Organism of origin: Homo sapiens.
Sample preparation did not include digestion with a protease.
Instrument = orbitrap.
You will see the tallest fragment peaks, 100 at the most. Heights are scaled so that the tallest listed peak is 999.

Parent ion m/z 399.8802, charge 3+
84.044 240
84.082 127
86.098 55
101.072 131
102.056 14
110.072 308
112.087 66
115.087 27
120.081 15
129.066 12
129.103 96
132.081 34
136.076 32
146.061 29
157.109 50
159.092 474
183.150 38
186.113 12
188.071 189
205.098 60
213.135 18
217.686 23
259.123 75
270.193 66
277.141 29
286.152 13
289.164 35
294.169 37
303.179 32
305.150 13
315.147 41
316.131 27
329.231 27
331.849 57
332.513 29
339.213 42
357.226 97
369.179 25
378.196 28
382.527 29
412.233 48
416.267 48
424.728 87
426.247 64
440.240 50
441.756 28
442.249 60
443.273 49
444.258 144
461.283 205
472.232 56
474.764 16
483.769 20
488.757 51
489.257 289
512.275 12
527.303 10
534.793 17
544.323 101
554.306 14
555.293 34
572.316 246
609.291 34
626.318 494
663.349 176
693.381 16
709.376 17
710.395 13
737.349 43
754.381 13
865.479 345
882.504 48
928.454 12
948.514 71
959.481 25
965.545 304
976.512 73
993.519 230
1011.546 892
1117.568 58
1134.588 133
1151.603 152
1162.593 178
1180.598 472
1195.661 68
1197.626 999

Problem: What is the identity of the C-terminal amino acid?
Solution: Tryptophan, W.

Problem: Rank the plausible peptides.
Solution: RLSSQHRQW - firm, 99%

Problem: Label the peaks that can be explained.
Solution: {"Q-NH3 immonium": 84.044, "L/I immonium": 86.098, "Q immonium": 101.072, "H immonium": 110.072, "R-NH3 immonium": 112.087, "W immonium": 159.092, "y1": 205.098, "b2": 270.193, "y4-NH3(2+)": 305.150, "y2-H2O": 315.147, "y2-NH3": 316.131, "a3": 329.231, "b3-H2O": 339.213, "b3": 357.226, "y5-NH3(2+)": 369.179, "b7-NH3(2+)": 424.728, "b4-H2O": 426.247, "b4": 444.258, "y3-NH3": 472.232, "b8-NH3(2+)": 488.757, "y3": 489.257, "a5": 544.323, "b5-H2O": 554.306, "b5-NH3": 555.293, "b5": 572.316, "y4-NH3": 609.291, "y4": 626.318, "b6": 709.376, "y5-NH3": 737.349, "y5": 754.381, "b7": 865.479, "b8-NH3": 976.512, "prec": 1197.626}

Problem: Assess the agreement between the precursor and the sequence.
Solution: The calculated m/z is 399.8794, so the error is +2.1 ppm.

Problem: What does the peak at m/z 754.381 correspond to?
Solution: m/z 754.381, ion y5, the last 5 residues (QHRQW), charge 1+.